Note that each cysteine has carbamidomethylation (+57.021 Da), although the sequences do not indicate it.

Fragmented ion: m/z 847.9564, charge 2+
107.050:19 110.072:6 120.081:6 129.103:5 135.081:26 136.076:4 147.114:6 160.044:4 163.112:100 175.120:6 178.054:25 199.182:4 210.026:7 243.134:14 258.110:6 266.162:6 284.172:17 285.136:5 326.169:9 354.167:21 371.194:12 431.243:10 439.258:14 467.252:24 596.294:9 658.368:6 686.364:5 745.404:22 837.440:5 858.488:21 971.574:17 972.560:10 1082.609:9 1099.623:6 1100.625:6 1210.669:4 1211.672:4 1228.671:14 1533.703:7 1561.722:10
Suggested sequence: (-17.03)-QEIIEQLLSNIFHK
Chance of being right: 0.99
Mods: cyclisation to pyroglutamate on the N-terminus
Calculated mass: 1693.9039 Da
Error: -3.3 ppm
Explained intensity: 55%
Taxon: Homo sapiens
Order not shown by the fragments: Q1-I3, N10-I11
Peak labels:
mz,ion
110.072,immonium H
120.081,immonium F
129.103,y1-H2O
147.114,y1
243.134,int. EI
258.110,int. EQ
266.162,y2-H2O
284.172,y2
285.136,int. FH
326.169,a3
354.167,b3
371.194,int. IEQ
431.243,y3
439.258,a4
467.252,b4
596.294,b5
658.368,y5
745.404,y6
837.440,b7
858.488,y7
971.574,y8
1082.609,y9-NH3
1099.623,y9
1100.625,y9 iso1
1210.669,y10-H2O
1211.672,y10-H2O iso1
1228.671,y10

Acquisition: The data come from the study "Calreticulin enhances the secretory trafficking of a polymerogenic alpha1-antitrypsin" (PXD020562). Sample: Homo sapiens. The sample was digested using trypsin. Fragmentation by HCD.